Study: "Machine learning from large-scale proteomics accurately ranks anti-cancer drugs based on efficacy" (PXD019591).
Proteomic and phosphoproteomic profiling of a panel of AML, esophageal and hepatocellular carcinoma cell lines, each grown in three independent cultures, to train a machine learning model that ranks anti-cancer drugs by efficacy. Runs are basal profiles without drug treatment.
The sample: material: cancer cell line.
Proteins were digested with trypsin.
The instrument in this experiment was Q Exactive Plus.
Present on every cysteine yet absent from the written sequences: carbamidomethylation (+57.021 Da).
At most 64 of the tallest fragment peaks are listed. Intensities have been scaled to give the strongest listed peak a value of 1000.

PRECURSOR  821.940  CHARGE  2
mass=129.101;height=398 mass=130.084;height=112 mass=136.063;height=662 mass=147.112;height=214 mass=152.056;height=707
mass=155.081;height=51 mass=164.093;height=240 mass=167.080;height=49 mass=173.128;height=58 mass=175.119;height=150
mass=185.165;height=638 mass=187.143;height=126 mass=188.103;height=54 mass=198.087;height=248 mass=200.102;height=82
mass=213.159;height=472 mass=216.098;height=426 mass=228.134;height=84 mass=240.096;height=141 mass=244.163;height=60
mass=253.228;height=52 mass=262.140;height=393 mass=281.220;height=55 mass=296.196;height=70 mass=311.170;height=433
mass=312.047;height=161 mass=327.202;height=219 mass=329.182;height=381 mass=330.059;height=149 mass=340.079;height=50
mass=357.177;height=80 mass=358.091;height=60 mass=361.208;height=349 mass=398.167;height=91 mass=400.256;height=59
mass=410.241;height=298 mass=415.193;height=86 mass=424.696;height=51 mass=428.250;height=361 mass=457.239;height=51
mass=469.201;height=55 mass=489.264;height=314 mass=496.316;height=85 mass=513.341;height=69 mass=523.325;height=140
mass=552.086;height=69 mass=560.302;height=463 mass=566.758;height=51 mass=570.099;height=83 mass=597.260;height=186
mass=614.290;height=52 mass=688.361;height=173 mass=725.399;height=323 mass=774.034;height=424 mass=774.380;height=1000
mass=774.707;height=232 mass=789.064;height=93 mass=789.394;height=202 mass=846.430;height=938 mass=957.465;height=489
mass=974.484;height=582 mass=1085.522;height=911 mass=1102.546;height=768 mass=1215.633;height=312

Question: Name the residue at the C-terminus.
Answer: K = lysine.

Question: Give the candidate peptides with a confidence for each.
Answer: VLNTLQQASQAQVDK 0.99

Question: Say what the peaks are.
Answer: y(8) (846.430); y(10)-NH3 (1085.522); y(10) (1102.546); a(2) (185.165); y(9) (974.484); y(9)-NH3 (957.465); b(2) (213.159); y(5) (560.302); internal LNT-H2O (311.170); internal NT (216.098); y(1)-H2O (129.101); y(2) (262.140); internal LNT (329.182); b(4) (428.250); y(3) (361.208); y(4) (489.264); y(11) (1215.633); b(4)-H2O (410.241); internal NT-H2O (198.087); b(3) (327.202); y(1) (147.112); y(6) (688.361); b(5)-H2O (523.325); y(1)-NH3 (130.084); internal QQAS (415.193); internal LN (228.134); internal QA (200.102); a(4) (400.256); internal NT-CO (188.103); internal NTLQ (457.239)

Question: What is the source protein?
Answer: Importin subunit beta-1 (KPNB1, Q14974), residues 735 to 749.